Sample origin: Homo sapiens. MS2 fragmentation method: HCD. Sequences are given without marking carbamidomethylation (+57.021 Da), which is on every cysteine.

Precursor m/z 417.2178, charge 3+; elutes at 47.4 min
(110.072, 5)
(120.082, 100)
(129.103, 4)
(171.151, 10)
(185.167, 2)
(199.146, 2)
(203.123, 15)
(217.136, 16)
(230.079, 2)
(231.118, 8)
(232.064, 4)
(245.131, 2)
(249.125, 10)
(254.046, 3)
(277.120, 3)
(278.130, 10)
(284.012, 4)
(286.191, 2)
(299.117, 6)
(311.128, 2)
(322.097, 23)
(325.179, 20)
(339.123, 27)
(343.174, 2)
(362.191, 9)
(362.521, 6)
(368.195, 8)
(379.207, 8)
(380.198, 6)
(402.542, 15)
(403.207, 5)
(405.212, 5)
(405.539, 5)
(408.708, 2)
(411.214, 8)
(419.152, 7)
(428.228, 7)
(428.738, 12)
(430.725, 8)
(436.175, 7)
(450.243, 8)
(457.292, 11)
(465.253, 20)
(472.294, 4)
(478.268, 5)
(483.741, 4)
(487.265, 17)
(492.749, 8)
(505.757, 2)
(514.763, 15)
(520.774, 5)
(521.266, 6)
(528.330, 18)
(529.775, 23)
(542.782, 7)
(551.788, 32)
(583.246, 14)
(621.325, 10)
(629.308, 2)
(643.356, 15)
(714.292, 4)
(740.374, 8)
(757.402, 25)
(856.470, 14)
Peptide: FM[Oxidation]VVNDAGRPK, 0.90
Theoretical neutral mass: 1248.6285 Da
Backbone bonds with an ion: 7 of 10
Protein match: Heat shock cognate 71 kDa protein (HSPA8, P11142)
Protein positions: 92-102
Precursor neutral mass: 1248.632 Da
Assignments:
(110.072, 5) "?"
(120.082, 100) "imm(F)"
(129.103, 4) "y1-H2O"
(171.151, 10) "?"
(185.167, 2) "?"
(199.146, 2) "?"
(203.123, 15) "?"
(217.136, 16) "?"
(230.079, 2) "?"
(231.118, 8) "?"
(232.064, 4) "?"
(245.131, 2) "?"
(249.125, 10) "?"
(254.046, 3) "?"
(277.120, 3) "?"
(278.130, 10) "?"
(284.012, 4) "?"
(286.191, 2) "?"
(299.117, 6) "?"
(311.128, 2) "?"
(322.097, 23) "?"
(325.179, 20) "?"
(339.123, 27) "?"
(343.174, 2) "?"
(362.191, 9) "?"
(362.521, 6) "?"
(368.195, 8) "y10³⁺"
(379.207, 8) "y7²⁺"
(380.198, 6) "?"
(402.542, 15) "?"
(403.207, 5) "?"
(405.212, 5) "?"
(405.539, 5) "?"
(408.708, 2) "?"
(411.214, 8) "precursor-H2O³⁺"
(419.152, 7) "?"
(428.228, 7) "?"
(428.738, 12) "y8²⁺"
(430.725, 8) "?"
(436.175, 7) "?"
(450.243, 8) "?"
(457.292, 11) "y4"
(465.253, 20) "?"
(472.294, 4) "?"
(478.268, 5) "y9²⁺"
(483.741, 4) "?"
(487.265, 17) "?"
(492.749, 8) "?"
(505.757, 2) "?"
(514.763, 15) "?"
(520.774, 5) "?"
(521.266, 6) "?"
(528.330, 18) "y5"
(529.775, 23) "?"
(542.782, 7) "y10-H2O²⁺"
(551.788, 32) "y10²⁺"
(583.246, 14) "?"
(621.325, 10) "?"
(629.308, 2) "?"
(643.356, 15) "y6"
(714.292, 4) "?"
(740.374, 8) "y7-NH3"
(757.402, 25) "y7"
(856.470, 14) "y8"